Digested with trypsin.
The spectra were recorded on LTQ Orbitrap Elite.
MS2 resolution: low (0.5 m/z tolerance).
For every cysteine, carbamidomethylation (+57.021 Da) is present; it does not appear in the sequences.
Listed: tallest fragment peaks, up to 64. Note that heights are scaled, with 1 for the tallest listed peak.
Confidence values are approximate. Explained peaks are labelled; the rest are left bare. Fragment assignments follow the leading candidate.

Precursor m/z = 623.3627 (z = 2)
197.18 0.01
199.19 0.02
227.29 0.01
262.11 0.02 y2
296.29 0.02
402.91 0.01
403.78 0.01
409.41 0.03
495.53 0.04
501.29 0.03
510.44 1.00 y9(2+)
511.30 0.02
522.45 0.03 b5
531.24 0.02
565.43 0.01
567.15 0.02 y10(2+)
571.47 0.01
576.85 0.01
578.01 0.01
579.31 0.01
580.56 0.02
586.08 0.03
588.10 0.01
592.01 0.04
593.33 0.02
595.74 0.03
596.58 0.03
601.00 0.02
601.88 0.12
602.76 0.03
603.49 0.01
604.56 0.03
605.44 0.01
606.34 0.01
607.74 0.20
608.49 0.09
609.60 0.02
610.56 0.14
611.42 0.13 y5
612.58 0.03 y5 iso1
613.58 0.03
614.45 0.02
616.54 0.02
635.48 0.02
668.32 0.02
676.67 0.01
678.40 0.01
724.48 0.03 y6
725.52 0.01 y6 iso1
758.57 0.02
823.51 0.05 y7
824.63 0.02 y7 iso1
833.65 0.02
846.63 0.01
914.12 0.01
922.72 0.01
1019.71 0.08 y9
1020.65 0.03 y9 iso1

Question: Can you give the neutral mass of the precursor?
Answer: With 1.00728 as the proton mass, (m/z − 1.00728) × 2 = 1244.711 Da.

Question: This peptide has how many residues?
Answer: Residues: 11.

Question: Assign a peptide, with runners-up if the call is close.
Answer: ILPVVIPHDDK (0.99)

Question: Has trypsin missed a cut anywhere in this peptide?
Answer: No missed cleavages.

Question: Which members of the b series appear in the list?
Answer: b5.

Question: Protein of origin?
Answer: P27 protein (Tb11.0300, Q4FKH8), residues 219 to 229 (other genes whose proteins hold it: 1).

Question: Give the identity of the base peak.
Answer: For m/z 510.44, the assignment is y9(2+): the last 9 residues (PVVIPHDDK), charge 2+.